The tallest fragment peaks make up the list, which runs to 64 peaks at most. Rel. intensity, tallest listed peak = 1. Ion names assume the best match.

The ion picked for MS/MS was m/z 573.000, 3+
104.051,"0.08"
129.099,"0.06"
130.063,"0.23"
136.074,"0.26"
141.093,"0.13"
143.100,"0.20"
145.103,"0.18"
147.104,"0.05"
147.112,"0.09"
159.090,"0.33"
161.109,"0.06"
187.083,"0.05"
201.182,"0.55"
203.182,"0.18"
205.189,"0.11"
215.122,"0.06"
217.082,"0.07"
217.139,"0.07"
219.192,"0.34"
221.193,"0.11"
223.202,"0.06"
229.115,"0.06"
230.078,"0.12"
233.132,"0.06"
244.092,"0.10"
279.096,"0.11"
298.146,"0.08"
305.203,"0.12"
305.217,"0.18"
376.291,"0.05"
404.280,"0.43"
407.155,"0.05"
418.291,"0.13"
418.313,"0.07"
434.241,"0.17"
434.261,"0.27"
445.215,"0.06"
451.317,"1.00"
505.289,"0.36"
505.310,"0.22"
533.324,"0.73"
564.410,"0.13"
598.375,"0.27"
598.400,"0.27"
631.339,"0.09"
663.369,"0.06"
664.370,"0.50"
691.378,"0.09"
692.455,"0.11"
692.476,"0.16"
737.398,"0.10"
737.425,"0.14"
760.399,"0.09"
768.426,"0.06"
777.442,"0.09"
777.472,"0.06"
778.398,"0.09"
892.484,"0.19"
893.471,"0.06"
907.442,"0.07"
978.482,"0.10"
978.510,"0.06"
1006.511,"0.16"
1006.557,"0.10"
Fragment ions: [(451.317, "y1"), (404.280, "b1"), (533.324, "b2"), (664.370, "b3"), (777.442, "b4"), (892.484, "b5"), (1006.511, "b6"), (376.291, "a1"), (104.051, "immonium M")]
Proposed sequence: (itraq8)-VEMIDNLFK(itraq8)
Confidence in the match: 0.99
Competing matches: none
Modified residues: an iTRAQ 8-plex tag on the N-terminus and an iTRAQ 8-plex tag on K9; Theoretical neutral mass: 1715.9742 Da; Bonds covered: 7 of 8; Residues whose order the peaks leave open: L7-F8

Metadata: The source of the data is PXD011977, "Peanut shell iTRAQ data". Organism(s): Arachis hypogaea. The sample: run type: fraction series; material: shell; extract: high-pH reversed-phase peptide fraction; itraq channels: mixed treatment conditions. The peptides come from proteins digested with trypsin. Acquired on TripleTOF 5600.